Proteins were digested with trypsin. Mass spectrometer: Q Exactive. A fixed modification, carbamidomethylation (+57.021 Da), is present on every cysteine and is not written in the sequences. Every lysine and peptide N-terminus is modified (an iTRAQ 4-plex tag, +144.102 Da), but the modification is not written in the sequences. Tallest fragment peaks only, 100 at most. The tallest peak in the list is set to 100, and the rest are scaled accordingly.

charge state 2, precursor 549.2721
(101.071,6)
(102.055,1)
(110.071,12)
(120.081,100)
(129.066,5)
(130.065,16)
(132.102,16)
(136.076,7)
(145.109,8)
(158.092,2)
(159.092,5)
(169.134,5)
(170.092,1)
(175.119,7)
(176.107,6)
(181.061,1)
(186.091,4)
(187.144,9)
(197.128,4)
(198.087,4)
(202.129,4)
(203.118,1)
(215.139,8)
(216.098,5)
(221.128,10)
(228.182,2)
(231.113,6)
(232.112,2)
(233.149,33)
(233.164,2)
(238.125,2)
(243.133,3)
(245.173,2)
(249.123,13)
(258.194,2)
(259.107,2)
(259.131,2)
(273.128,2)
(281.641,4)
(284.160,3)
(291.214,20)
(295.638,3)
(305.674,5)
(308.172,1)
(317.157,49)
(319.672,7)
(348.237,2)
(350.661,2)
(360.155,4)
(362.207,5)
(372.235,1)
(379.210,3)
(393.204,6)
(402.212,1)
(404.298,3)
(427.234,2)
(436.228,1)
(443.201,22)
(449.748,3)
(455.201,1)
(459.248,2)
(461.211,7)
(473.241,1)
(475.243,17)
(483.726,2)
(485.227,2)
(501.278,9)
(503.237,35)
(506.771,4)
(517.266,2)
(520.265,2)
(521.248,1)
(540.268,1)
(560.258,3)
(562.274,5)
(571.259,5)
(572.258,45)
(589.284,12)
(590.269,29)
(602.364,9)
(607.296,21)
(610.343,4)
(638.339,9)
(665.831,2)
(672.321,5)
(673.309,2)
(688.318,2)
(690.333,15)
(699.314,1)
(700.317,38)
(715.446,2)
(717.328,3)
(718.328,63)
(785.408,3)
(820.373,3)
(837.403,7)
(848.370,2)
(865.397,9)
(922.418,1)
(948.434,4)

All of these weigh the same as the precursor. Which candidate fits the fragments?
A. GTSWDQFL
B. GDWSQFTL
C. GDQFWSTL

Option: B; peptide: GDWSQFTL. Tally of matched b and y ions: 2 for A, 8 for B and 5 for C.

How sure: firm
Identified fragments:
  101.071 immonium Q
  120.081 immonium F
  132.102 y1
  145.109 tag ion
  159.092 immonium W
  198.087 SQ-H2O internal
  202.129 b1
  215.139 y2-H2O
  216.098 SQ internal
  221.128 FT-CO internal
  231.113 FT-H2O internal
  233.149 y2
  249.123 FT internal
  317.157 b2
  362.207 y3-H2O
  475.243 a3
  485.227 b3-H2O
  503.237 b3
  540.268 p-H2O++
  562.274 a4
  572.258 b4-H2O
  590.269 b4
  690.333 a5
  700.317 b5-H2O
  718.328 b5
  837.403 a6
  848.370 b6-NH3
  865.397 b6
  948.434 b7-H2O